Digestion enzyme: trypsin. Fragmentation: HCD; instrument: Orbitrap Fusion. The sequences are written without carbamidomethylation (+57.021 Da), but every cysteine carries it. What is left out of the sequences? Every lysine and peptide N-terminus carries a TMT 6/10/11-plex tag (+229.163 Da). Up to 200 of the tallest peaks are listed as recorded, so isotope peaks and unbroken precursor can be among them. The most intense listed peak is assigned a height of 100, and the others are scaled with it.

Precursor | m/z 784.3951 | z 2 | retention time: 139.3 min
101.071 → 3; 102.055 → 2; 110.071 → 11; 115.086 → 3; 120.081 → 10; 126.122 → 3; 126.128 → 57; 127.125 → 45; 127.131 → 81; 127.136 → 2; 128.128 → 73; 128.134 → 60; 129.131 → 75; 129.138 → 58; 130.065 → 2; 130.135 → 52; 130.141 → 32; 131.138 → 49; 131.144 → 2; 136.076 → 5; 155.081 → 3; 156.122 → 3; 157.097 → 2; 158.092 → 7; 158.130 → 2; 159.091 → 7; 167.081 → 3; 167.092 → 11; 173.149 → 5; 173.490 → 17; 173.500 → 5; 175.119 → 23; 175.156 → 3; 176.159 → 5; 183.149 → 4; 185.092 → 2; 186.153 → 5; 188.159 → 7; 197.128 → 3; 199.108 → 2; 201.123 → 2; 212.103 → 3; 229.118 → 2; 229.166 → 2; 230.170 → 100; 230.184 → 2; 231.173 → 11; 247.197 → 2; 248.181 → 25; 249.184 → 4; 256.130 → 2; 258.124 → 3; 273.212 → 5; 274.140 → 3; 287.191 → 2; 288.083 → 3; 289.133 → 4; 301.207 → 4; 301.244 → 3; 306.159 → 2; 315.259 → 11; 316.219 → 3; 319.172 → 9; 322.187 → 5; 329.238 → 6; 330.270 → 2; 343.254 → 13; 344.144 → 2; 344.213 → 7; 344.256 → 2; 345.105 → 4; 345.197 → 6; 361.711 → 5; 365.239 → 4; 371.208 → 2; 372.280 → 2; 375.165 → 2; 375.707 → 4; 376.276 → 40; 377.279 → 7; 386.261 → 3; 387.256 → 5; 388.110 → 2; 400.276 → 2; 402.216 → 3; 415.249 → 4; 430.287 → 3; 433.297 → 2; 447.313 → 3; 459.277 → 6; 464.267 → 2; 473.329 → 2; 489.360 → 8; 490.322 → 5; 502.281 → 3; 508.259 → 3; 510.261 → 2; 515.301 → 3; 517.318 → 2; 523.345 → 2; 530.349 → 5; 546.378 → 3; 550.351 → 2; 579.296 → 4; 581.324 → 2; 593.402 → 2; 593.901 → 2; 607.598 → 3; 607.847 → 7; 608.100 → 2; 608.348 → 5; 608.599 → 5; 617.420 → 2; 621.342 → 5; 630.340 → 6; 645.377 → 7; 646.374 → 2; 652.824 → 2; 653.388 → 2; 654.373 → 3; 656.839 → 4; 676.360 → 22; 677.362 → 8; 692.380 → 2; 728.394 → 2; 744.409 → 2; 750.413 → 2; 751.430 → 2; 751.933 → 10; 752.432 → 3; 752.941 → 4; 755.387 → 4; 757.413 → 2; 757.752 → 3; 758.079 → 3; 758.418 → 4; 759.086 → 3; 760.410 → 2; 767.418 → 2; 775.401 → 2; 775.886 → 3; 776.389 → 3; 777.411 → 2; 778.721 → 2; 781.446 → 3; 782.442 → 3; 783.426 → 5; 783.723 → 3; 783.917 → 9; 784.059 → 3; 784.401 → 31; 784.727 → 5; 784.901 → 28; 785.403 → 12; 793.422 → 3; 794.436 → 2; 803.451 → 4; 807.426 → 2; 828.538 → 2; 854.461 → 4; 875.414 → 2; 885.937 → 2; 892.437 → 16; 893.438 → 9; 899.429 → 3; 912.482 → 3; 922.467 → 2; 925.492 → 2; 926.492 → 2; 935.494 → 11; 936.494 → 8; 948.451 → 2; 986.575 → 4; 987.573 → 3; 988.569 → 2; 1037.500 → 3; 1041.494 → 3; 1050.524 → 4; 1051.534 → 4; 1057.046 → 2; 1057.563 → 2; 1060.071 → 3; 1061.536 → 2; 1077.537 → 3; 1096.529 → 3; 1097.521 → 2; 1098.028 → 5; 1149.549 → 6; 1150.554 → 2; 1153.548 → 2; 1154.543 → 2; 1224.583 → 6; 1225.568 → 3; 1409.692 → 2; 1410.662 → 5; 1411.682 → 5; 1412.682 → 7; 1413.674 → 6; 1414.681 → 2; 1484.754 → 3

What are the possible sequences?
NASQFDWALMR (prob. 0.99)

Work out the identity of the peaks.
101.071 immonium Q, 120.081 immonium F, 126.122 tag reporter, 126.128 tag reporter, 127.125 tag reporter, 127.131 tag reporter, 127.136 tag reporter, 128.128 tag reporter, 128.134 tag reporter, 129.131 tag reporter, 129.138 tag reporter, 130.135 tag reporter, 130.141 tag reporter, 131.138 tag reporter, 131.144 tag reporter, 158.092 y1-NH3, 159.091 immonium W, 175.119 y1, 230.170 cleaved tag, 231.173 cleaved tag 13C, 289.133 y2-NH3, 306.159 y2, 316.219 a1, 344.213 b1, 387.256 a2, 402.216 y3-NH3, 415.249 b2, 502.281 b3, 630.340 b4, 676.360 y5, 677.362 y5 13C, 775.886 prec-NH3(2+), 776.389 prec-NH3(2+) 13C, 777.411 b5, 784.401 prec(2+), 784.901 prec(2+) 13C, 875.414 b6-NH3, 892.437 b6, 893.438 b6 13C, 1149.549 b8, 1150.554 b8 13C, 1153.548 y9, 1154.543 y9 13C, 1224.583 y10
Probably mixed in: IFYQMYDK, 2+, precursor 783.43. Ions: 376.276 y1, 490.322 b2, 653.388 b3, 781.446 b4, 785.403 y4, 912.482 b5